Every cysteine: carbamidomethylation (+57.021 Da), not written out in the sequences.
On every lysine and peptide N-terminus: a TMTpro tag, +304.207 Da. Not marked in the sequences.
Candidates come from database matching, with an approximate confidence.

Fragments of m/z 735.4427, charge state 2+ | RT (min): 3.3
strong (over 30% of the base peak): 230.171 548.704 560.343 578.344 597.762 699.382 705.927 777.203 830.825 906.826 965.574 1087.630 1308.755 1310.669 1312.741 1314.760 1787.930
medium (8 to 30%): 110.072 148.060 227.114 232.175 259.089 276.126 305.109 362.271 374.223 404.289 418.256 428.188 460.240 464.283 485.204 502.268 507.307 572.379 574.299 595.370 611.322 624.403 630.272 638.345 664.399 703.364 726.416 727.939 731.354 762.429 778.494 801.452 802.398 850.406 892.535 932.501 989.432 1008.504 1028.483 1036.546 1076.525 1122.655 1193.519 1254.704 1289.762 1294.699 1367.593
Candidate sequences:
* TTAPSLSGK: 0.45
Matched peaks: b2 = 507.307 | b3 = 578.344 | y3 = 595.370 | b5 = 762.429 | y6 = 892.535

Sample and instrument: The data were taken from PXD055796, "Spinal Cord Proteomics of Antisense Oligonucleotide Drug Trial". Species of origin: Homo sapiens. Experimental condition: run type: fraction series; material: spinal cord tissue; extract: high-pH reversed-phase peptide fraction; fraction: 05. Digest: trypsin. Precursors were fragmented using HCD; instrument: Orbitrap Astral.